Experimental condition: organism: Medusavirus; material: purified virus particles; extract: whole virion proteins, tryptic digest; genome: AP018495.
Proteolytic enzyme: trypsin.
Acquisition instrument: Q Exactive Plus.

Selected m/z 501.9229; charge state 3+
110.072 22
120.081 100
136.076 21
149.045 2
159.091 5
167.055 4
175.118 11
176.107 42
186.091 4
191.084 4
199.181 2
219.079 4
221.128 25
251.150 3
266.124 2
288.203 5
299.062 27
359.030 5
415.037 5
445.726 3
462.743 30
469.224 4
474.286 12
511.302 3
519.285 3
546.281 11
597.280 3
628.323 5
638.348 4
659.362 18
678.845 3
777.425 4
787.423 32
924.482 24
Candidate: FTSMIHQINAWR
Estimated confidence: high
Formula: C68H102N20O17S
Theoretical neutral mass: 1502.7453 Da
Explained intensity: 68%
Backbone bonds with an ion: 8 of 11
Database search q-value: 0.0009
Measured neutral mass: 1502.747 Da
Residues whose order the peaks leave open: S3-M4, N9-W11
Peak assignments:
120.08: F immonium
787.42: y_6
462.74: y_7++
221.13: a_2
924.48: y_7
110.07: H immonium
659.36: y_5
175.12: y_1
546.28: y_4
628.32: y_10++
159.09: W immonium
219.08: internal SM
191.08: internal SM-CO
469.22: internal SMIH
251.15: internal IH
678.85: y_11++
519.29: y_8++
266.12: internal HQ